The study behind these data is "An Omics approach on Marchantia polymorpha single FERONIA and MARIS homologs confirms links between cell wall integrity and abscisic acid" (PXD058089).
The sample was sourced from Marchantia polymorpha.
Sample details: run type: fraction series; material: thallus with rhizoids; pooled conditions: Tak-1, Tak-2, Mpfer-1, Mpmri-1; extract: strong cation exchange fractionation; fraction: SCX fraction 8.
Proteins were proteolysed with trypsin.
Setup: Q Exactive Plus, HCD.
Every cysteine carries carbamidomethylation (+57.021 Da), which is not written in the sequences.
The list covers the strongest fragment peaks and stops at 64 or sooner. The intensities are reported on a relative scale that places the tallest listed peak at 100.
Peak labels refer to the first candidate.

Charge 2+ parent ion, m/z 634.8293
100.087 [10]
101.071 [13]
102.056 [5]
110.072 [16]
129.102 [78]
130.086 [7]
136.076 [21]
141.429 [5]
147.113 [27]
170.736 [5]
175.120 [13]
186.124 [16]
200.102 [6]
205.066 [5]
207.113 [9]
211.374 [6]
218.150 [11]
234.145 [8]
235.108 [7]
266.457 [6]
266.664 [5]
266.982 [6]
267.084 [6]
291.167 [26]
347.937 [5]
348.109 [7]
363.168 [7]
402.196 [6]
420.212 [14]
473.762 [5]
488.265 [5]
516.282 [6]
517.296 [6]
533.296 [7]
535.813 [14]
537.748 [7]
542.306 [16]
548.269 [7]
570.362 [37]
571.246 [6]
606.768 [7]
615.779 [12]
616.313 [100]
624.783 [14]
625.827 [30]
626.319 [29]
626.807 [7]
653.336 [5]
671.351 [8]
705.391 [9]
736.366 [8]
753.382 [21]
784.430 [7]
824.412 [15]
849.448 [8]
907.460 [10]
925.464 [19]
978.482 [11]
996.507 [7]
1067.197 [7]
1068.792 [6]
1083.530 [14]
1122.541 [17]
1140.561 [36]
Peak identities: 147.113: y1, 234.145: y2, 291.167: y3, 420.212: y4, 533.296: y5, 753.382: y7, 824.412: y8, 925.464: y9, 996.507: y10, 1083.530: y11, 1140.561: y12, 186.124: b2, 516.282: b6, 736.366: b8, 849.448: b9, 978.482: b10, 1122.541: b12, 129.102: y1-H2O, 130.086: y1-NH3, 402.196: y4-H2O, 907.460: y9-H2O, 625.827: prec-H2O 2+, 626.319: prec-NH3 2+, 102.056: imm E, 136.076: imm Y
Top hit: KGSATAGYLEGSK (99%)
Formula: C54H89N15O20
Calculated monoisotopic mass: 1267.6408 Da
Mass error: +2.5 ppm
Matched intensity: 51%
Protein match: Cwf15/Cwc15 cell cycle control protein (AXG93_2964s1190, A0A176VKH4)
Location: 87-99
Organism: Marchantia polymorpha
Residues the ladder does not order: G7-Y8